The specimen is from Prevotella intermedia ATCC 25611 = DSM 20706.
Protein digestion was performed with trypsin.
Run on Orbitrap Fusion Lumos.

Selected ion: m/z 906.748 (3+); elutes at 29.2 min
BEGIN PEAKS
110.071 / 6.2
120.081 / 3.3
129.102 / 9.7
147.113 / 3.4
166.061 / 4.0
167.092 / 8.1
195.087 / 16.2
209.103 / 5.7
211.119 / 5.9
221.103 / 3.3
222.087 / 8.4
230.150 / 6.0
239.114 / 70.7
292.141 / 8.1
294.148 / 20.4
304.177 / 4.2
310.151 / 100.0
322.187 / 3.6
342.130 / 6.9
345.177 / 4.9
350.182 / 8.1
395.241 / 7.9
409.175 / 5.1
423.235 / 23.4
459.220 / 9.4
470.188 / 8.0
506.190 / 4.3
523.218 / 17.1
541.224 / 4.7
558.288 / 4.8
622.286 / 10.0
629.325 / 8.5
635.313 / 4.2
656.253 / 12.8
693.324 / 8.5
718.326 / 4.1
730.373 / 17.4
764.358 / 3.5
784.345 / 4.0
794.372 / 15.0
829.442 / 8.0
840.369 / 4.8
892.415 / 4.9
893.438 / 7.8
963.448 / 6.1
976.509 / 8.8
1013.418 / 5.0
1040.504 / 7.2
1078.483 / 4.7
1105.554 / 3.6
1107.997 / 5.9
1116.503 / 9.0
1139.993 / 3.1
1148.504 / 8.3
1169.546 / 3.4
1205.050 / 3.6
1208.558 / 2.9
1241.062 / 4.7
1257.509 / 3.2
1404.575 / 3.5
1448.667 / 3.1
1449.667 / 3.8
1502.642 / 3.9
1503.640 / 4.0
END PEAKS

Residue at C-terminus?
Lysine (K).

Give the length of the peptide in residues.
The peptide has 24 residues.

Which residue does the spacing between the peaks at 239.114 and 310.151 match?
Observed difference: 71.037. Matching residue: alanine (A). Residue mass: 71.037.

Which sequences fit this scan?
  THALPDEQADKNDNEFVTAVNDM(ox)K (prob. 99%)

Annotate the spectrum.
- 310.151: b3
- 239.114: b2
- 423.235: b4
- 294.148: y2
- 730.373: y7-CH4SO
- 523.218: y4
- 794.372: y7
- 656.253: internal PDEQAD
- 622.286: y5
- 129.102: y1-H2O
- 459.220: y4-CH4SO
- 1116.503: y20-CH4SO++
- 976.509: y9-CH4SO
- 693.324: y6
- 629.325: y6-CH4SO
- 1148.504: y20++
- 292.141: b3-H2O
- 829.442: y8-CH4SO
- 470.188: internal PDEQ
- 395.241: a4
- 893.438: y8
- 1040.504: y9
- 342.130: internal PDE
- 110.071: imm(H)
- 963.448: b9
- 230.150: y2-CH4SO
- 211.119: a2
- 209.103: internal HA
- 409.175: y3
- 892.415: b8
- 345.177: y3-CH4SO
- 558.288: y5-CH4SO
- 1078.483: b10
- 541.224: internal PDEQA
- 506.190: y4-NH3
- 635.313: b6
- 718.326: b13++
- 1449.667: y13-CH4SO isotope
- 1105.554: y10-CH4SO
- 1205.050: y21++
- 322.187: internal HAL
- 764.358: b7
- 1169.546: y10
- 147.113: y1
- 221.103: b2-H2O
- 120.081: imm(F)
- 1448.667: y13-CH4SO
- 1139.993: y20-NH3++

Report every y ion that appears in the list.
y1, y2, y3, y4, y5, y6, y7, y8, y9, y10, y20 and y21.

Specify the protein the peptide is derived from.
Lon protease (lon, A0A2M8TTH5), residues 136 to 159.